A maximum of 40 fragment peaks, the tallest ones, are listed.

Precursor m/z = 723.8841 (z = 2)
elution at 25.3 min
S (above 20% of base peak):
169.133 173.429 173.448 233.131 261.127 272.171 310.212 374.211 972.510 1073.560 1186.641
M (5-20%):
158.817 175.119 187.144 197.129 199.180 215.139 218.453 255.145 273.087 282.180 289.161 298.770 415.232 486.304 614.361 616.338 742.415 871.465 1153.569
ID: M[Oxidation]LLTTEQQTIPR
Confidence: 99%
Chemical formula: C61H107N17O21S | Error: -0.8 ppm | Share of listed intensity explained: 68% | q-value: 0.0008 | From protein: Penicillin-binding protein 1A (CD630_07810, Q189X7) | Location: 177-188 | Species: Clostridioides difficile | Measured neutral mass: 1445.754 Da | Residues the ladder does not order: M1-L2, T9-I10
Fragment assignments: y1 = 175.119, int. LT-CO = 187.144, b2-CH4SO = 197.129, int. LT = 215.139, a2 = 233.131, y2-NH3 = 255.145, b2 = 261.127, y2 = 272.171, b3-CH4SO = 310.212, b3 = 374.211, y4 = 486.304, y5 = 614.361, y6 = 742.415, y7 = 871.465, y8 = 972.510, y9 = 1073.560, y10 = 1186.641

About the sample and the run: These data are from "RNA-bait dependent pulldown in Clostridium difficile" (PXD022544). Taxonomy: Clostridioides difficile 630. Sample details: strain: 630; material: cell lysate; extract: RNA-bait pull-down eluate (streptavidin beads). Protease: trypsin. The instrument in this experiment was Orbitrap Fusion; ions were fragmented by HCD.